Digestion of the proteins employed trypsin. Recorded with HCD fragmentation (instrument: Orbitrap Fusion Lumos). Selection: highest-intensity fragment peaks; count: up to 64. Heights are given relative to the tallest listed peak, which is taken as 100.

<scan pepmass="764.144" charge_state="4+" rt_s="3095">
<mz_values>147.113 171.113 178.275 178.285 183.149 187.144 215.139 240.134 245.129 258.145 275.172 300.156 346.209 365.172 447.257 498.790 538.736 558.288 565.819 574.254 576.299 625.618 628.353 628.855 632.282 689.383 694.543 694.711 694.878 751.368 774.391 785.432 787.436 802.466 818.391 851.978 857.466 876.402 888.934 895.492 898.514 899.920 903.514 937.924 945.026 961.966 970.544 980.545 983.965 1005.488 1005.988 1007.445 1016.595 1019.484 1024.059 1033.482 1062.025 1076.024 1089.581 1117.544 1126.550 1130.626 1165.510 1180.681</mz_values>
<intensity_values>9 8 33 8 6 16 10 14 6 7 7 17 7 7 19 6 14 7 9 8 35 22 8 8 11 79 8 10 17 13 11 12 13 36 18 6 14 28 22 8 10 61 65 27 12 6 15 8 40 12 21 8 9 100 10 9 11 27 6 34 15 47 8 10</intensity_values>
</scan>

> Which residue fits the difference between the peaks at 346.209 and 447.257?
The gap comes to 101.048. The residue that fits is threonine (T), residue mass 101.048.

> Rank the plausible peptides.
{"DARGMTPFMSAVSGRAYPAAITILETAQK": "high"}

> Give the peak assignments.
y1 (147.113), AV internal (171.113), IT-CO internal (187.144), IT internal (215.139), PAA internal (240.134), PF internal (245.129), y2-NH3 (258.145), y2 (275.172), y3 (346.209), b7++ (365.172), y4 (447.257), b10-H2O++ (538.736), y5-H2O (558.288), b11-H2O++ (574.254), y5 (576.299), b6 (632.282), y6 (689.383), b22+++ (751.368), y7-NH3 (785.432), y7 (802.466), b16++ (818.391), y16++ (851.978), b8 (876.402), y17++ (895.492), b17++ (899.920), y8 (903.514), y18++ (945.026), y19++ (980.545), b19++ (983.965), b9 (1007.445), y9 (1016.595), b20++ (1019.484), y20++ (1024.059), b21++ (1076.024), y21++ (1089.581), b22-H2O++ (1117.544), b22++ (1126.550), b11 (1165.510)